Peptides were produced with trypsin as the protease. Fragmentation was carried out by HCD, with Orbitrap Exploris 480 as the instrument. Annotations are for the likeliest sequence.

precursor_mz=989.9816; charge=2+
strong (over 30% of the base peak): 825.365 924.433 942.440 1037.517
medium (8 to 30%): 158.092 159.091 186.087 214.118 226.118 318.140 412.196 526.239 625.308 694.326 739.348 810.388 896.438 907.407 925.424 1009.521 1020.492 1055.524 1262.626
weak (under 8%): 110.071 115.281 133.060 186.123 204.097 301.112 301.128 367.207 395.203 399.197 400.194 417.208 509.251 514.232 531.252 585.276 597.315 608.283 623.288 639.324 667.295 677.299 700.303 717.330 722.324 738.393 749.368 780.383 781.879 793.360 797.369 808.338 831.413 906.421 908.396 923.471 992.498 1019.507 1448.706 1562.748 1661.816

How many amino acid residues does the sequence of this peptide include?
The peptide is 18 residues long.

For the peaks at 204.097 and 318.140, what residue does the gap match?
The two peaks differ by 114.043; this matches asparagine (N), residue mass 114.043.

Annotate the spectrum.
ion	m/z
imm H	110.071
y1	133.060
imm W	159.091
y2-H2O	186.087
internal NV-CO	186.123
y2	204.097
internal NV	214.118
internal PQ	226.118
y3-NH3	301.112
internal WN	301.128
y3	318.140
a4	367.207
b4	395.203
y4-H2O	399.197
internal WNV	400.194
internal PQW	412.196
y4	417.208
internal PQWN	526.239
y5	531.252
b6	623.288
internal PQWNV	625.308
b7-NH3	677.299
b7	694.326
y6-NH3	700.303
y6	717.330
internal PQWNVN	739.348
b14²⁺	781.879
a8	797.369
b8-NH3	808.338
b8	825.365
b15²⁺	831.413
a9	896.438
b9-H2O	906.421
b9-NH3	907.407
b9	924.433
y8	942.440
a10	1009.521
b10-H2O	1019.507
b10-NH3	1020.492
b10	1037.517
y9	1055.524
b12	1262.626
b13	1448.706
b14	1562.748
b15	1661.816

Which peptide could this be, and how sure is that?
GSIHNNAMVLPQWNVNAN
Assignment confidence: near certain, 99%

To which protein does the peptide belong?
Cruciferin CRU4 (CRU4, P33522, Brassica napus), residues 328 to 345; it is shared, with other genes numbering 5.